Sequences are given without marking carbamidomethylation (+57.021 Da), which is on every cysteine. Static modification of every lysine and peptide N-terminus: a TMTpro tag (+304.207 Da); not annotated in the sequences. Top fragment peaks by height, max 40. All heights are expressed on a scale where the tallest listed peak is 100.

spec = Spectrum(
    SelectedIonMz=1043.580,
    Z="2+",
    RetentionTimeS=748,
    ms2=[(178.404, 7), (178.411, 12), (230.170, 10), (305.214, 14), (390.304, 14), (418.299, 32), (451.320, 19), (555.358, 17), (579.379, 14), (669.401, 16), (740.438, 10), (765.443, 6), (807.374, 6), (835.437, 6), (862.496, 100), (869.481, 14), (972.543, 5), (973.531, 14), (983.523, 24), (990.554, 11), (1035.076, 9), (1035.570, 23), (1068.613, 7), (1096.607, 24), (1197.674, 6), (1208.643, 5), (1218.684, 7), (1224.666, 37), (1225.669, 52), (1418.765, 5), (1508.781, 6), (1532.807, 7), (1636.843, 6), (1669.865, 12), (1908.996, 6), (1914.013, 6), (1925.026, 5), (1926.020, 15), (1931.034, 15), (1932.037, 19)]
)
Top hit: IHNAENIQPGEQK
Match confidence: 99%
Chemical formula: C78[13C]14H150N22[15N]4O28 | Calculated mass: 2085.1464 Da | Bonds covered: 11 of 12 | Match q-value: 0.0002 | From protein: Eukaryotic translation initiation factor 4 gamma 1 (EIF4G1, Q04637) | Observed mass: 2085.145 Da | Residues whose order the peaks leave open: G10-E11
Assigned peaks: {"y1": 451.32, "y2": 579.38, "y4": 765.44, "y5": 862.50, "y6": 990.55, "b1": 418.30, "b2": 555.36, "b3": 669.40, "b4": 740.44, "b5": 869.48, "b6": 983.52, "b7": 1096.61, "b8": 1224.67, "y6-H2O": 972.54, "y6-NH3": 973.53, "a1": 390.30, "a7": 1068.61, "parent-NH3 2+": 1035.08, "tag ion": 305.21, "parent-NH3 2+ iso1": 1035.57, "b8 iso1": 1225.67}

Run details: The origin of the sample is Homo sapiens. HCT116 NP-40 lysates treated 30 min with 1 mM metabolite or water, heated 48-58 °C, soluble fraction pooled, SP3 trypsin/LysC digestion, TMTpro labelling, basic RP fractionation (12 fractions), nanoLC-MS/MS on Orbitrap Fusion Lumos, HCD MS2. Digestion protease: trypsin. The spectra come from Orbitrap Fusion Lumos, and fragmentation was by HCD.